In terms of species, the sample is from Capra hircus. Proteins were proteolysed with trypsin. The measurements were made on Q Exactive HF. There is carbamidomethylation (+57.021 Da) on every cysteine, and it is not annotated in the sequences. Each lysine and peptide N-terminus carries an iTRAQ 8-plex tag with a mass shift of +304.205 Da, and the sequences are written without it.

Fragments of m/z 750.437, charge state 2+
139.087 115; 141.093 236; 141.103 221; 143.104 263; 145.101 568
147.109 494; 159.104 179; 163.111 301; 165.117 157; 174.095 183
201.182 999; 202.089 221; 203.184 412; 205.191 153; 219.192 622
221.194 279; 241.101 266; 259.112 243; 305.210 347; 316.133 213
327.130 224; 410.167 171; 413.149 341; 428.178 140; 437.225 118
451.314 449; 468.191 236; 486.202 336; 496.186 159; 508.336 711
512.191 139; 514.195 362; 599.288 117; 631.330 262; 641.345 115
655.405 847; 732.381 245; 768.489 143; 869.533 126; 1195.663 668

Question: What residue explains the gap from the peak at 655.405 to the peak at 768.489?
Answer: Gap: 113.084 | Match: leucine or isoleucine (L/I) | Residue mass: 113.084

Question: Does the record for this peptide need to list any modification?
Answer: No reportable modification.

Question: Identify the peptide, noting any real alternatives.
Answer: PGGDTIFGK
Est. probability: 99%

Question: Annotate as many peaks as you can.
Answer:
  305.21 whole tag
  451.31 y1
  508.34 y2
  631.33 b4
  655.41 y3
  732.38 b5
  768.49 y4
  869.53 y5

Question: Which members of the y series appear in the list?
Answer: y1, y2, y3, y4 and y5.